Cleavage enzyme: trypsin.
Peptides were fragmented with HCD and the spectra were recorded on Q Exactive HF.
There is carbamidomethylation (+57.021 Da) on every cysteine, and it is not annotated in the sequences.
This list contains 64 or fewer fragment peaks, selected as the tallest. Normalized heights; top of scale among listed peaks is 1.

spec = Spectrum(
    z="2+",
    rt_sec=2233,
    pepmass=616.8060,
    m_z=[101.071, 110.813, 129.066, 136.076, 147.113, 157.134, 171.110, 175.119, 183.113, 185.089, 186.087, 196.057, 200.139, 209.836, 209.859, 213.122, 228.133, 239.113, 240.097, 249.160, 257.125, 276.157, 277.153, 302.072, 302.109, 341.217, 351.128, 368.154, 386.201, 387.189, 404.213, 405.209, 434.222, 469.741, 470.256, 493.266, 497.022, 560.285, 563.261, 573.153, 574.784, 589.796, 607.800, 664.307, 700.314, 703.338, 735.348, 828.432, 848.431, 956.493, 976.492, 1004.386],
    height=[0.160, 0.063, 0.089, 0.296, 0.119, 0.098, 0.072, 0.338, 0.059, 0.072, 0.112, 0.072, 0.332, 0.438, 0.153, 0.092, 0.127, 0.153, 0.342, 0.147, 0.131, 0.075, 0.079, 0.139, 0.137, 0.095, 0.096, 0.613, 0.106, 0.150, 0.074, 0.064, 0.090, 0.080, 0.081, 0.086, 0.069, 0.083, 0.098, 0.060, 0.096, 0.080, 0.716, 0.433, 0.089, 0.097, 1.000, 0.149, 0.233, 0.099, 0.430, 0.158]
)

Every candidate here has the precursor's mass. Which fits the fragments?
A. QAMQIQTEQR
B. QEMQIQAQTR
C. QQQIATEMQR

Answer: C, QQQIATEMQR. For the b and y ions, the match counts are 1 for A, 1 for B and 8 for C.

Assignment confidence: very high
Peak annotations: 101.071: a1 | 175.119: y1 | 239.113: b2-H2O | 240.097: b2-NH3 | 257.125: b2 | 368.154: b3-NH3 | 434.222: y3 | 563.261: y4 | 607.800: prec-H2O++ | 664.307: y5 | 735.348: y6 | 848.431: y7 | 976.492: y8